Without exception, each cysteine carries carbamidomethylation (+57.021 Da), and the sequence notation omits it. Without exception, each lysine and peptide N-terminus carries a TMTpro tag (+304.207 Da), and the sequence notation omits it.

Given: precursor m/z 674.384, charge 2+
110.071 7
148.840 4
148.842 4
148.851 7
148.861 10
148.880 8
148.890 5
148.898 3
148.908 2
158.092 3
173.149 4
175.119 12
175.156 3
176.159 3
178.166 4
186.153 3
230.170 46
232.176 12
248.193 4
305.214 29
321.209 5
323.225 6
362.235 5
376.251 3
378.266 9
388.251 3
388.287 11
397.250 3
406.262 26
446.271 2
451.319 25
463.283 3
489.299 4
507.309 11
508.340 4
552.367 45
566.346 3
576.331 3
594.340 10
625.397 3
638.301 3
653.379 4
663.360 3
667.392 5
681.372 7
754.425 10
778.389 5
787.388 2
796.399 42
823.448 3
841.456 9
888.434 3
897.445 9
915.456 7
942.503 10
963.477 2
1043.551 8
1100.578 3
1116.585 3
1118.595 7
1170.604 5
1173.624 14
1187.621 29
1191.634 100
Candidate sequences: {"TTSSDTK": "70%", "other": "30%"}
Precursor neutral mass: 1346.753 Da
Interpreted peaks:
451.319,y(1)+
552.367,y(2)+
667.392,y(3)+
754.425,y(4)+
841.456,y(5)+
942.503,y(6)+
406.262,b(1)+
507.309,b(2)+
594.340,b(3)+
681.372,b(4)+
796.399,b(5)+
897.445,b(6)+
823.448,y(5)-H2O+
489.299,b(2)-H2O+
576.331,b(3)-H2O+
663.360,b(4)-H2O+
778.389,b(5)-H2O+
378.266,a(1)+
566.346,a(3)+
653.379,a(4)+
305.214,cleaved tag

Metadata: Organism: Mus musculus. Enzymatic digestion was performed using trypsin. Run on Orbitrap Fusion Lumos.